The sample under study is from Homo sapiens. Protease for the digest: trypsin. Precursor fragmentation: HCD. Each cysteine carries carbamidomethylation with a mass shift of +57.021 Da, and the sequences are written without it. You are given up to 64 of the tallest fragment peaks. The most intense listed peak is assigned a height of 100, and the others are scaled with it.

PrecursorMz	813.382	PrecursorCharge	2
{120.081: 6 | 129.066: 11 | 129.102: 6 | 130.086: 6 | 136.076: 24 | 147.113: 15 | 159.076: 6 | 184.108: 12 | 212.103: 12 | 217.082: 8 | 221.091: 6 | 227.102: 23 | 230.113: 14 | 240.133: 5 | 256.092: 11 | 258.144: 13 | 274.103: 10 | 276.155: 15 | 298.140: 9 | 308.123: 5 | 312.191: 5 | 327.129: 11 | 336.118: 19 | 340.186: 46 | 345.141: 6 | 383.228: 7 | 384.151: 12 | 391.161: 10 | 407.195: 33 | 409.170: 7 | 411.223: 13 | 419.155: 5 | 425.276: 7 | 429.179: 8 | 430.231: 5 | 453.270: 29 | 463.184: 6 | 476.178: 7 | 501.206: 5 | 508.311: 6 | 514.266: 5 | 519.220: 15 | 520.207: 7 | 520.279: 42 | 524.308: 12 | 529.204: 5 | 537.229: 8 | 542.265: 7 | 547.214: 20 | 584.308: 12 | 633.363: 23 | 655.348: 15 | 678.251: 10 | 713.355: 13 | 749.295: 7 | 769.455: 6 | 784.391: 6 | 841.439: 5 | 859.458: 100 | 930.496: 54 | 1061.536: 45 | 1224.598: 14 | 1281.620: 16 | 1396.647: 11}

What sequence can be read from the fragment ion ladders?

Precursor: m/z 813.382; charge: 2+; neutral mass: 1624.749 Da.

y series (read from the C-terminus; start 19.018, water plus a proton):
y1 147.113: +128.095 = K
y2 276.155: +129.042 = E
y3 407.195: +131.040 = M
y4 520.279: +113.084 = L/I
y5 633.363: +113.084 = L/I
y7 859.458: +226.095 = a gap consistent with E + P
y8 930.496: +71.038 = A
y9 1061.536: +131.040 = M
y10 1224.598: +163.062 = Y
y11 1281.620: +57.022 = G
y12 1396.647: +115.027 = maybe D
What is left from the last y ion to MH+: 229.11 = a gap consistent with Q + T

b fragments, read from the N-terminus, starting with one proton (1.007):
b(n) 129.066: +128.059 = a gap consistent with Q, or A + G
b(n) 230.113: +101.047 = T
b(n) 345.141: +115.028 = maybe D

Putting the steps together: <128.059>T<115.028>GYMA<226.095>LLMEK. This is not a full sequence. Each L may be isoleucine.

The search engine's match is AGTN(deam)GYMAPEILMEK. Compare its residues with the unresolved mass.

128.059 = AG (calculated 128.059)
115.028 = N(deam) (calculated 115.027)
226.095 = PE (calculated 226.095)
Calculated mass 1624.748 Da; observed 1624.749 Da.

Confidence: near certain, 99%
Identified fragments: 147.113 is y1 +K, 276.155 is y2 +E, 407.195 is y3 +M, 520.279 is y4 +L, 633.363 is y5 +I, 859.458 is y7 +PE, 430.231 is y7++, 930.496 is y8 +A, 1061.536 is y9 +M, 1224.598 is y10 +Y, 1281.620 is y11 +G, 1396.647 is y12 +N(deam), 129.066 is b2 +AG, 230.113 is b3 +T, 345.141 is b4 +N(deam), 129.102 is y1-H2O, 130.086 is y1-NH3, 258.144 is y2-H2O, 212.103 is b3-H2O, 327.129 is b4-H2O, 384.151 is b5-H2O, 547.214 is b6-H2O, 678.251 is b7-H2O, 749.295 is b8-H2O, 159.076 is internal-GT, 217.082 is internal-TN(deam), 221.091 is internal-GY, 227.102 is internal-PE, 256.092 is internal-GTN(deam)-H2O, 274.103 is internal-GTN(deam), 298.140 is internal-APE, 336.118 is internal-N(deam)GY, 340.186 is internal-PEI, 411.223 is internal-APEI, 429.179 is internal-MAPE, 453.270 is internal-PEIL, 584.308 is internal-PEILM, 713.355 is internal-PEILME, 136.076 is immonium Y